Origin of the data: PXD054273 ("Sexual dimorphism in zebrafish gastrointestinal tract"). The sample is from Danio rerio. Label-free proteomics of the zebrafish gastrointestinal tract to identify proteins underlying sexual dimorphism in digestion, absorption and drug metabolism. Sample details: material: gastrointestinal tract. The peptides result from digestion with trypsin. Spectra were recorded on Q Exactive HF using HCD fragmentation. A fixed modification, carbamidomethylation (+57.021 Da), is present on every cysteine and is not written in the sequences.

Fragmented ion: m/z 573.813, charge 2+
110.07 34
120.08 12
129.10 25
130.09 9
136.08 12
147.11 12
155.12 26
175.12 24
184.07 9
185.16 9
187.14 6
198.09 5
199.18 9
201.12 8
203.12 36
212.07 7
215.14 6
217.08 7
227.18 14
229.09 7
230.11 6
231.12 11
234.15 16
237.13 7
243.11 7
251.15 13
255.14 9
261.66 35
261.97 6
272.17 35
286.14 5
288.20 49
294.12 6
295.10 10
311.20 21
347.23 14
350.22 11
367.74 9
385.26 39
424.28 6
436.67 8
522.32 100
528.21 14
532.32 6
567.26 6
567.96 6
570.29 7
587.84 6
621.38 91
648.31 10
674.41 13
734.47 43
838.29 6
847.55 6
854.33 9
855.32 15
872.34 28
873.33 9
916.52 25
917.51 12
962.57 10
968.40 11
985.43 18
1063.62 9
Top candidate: VMNQVLDISK (90%)
Modifications: none; Formula: C49H87N13O16S; Monoisotopic mass: 1145.6114 Da; Bonds covered: 5 of 9; Precursor neutral mass: 1145.611 Da
Fragment annotation:
110.07 34 ?
120.08 12 ?
129.10 25 y1-18
130.09 9 y1-17
136.08 12 ?
147.11 12 y1
155.12 26 ?
175.12 24 ?
184.07 9 ?
185.16 9 ?
187.14 6 ?
198.09 5 ?
199.18 9 ?
201.12 8 ?
203.12 36 a2
212.07 7 ?
215.14 6 ?
217.08 7 ?
227.18 14 ?
229.09 7 ?
230.11 6 ?
231.12 11 b2
234.15 16 y2
237.13 7 ?
243.11 7 ?
251.15 13 ?
255.14 9 ?
261.66 35 ?
261.97 6 ?
272.17 35 ?
286.14 5 ?
288.20 49 ?
294.12 6 ?
295.10 10 ?
311.20 21 ?
347.23 14 y3
350.22 11 ?
367.74 9 ?
385.26 39 ?
424.28 6 ?
436.67 8 ?
522.32 100 ?
528.21 14 ?
532.32 6 ?
567.26 6 ?
567.96 6 ?
570.29 7 ?
587.84 6 ?
621.38 91 ?
648.31 10 ?
674.41 13 y6
734.47 43 ?
838.29 6 ?
847.55 6 ?
854.33 9 ?
855.32 15 ?
872.34 28 ?
873.33 9 ?
916.52 25 y8
917.51 12 ?
962.57 10 ?
968.40 11 ?
985.43 18 ?
1063.62 9 ?